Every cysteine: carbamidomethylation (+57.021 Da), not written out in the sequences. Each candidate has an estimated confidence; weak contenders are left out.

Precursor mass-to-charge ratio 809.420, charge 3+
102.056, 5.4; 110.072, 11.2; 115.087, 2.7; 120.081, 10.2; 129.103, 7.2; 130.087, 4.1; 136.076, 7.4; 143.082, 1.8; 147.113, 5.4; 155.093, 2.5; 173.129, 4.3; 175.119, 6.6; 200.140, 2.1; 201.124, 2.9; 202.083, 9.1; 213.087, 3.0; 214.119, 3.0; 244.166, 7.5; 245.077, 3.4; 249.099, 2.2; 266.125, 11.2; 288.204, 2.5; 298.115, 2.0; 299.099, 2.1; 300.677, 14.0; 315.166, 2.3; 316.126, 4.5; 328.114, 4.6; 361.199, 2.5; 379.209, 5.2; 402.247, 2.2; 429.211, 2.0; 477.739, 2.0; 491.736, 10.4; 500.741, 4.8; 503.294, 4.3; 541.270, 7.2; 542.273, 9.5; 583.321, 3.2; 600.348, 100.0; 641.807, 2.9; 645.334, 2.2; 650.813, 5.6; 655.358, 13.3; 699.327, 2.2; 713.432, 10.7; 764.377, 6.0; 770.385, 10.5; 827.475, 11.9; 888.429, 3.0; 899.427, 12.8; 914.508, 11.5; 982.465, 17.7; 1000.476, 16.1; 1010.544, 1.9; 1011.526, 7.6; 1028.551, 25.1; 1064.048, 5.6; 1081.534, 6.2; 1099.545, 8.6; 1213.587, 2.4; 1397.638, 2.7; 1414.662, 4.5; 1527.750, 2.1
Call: [+42.0106]-EKHQLYIDETVNSNIPTNLR
Estimated confidence: very high
Modified residues: acetylation on the N-terminus; Calculated mass: 2425.2238 Da; Intensity explained: 60%; Bond coverage: 10 of 19; Species: Homo sapiens; Measured neutral mass: 2425.238 Da
Fragment ions: 102.06 -> imm E, 110.07 -> imm H, 136.08 -> imm Y, 173.13 -> int. TV-28, 175.12 -> y1, 201.12 -> int. TV, 202.08 -> int. NS, 214.12 -> int. VN, 245.08 -> int. DE, 266.13 -> int. HQ, 288.20 -> y2, 298.12 -> int. NSN-18, 300.68 -> y5^2, 315.17 -> int. TVN, 316.13 -> int. NSN, 379.21 -> int. HQL, 402.25 -> y3, 429.21 -> int. NSNI, 503.29 -> y4, 542.27 -> int. HQLY, 583.32 -> y5-17, 600.35 -> y5, 641.81 -> b10-17^2, 713.43 -> y6, 827.48 -> y7, 914.51 -> y8, 1010.54 -> y9-18, 1011.53 -> y9-17, 1028.55 -> y9, 1064.05 -> y18^2

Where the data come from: Sampled organism(s): Homo sapiens. How were the ions fragmented? By HCD.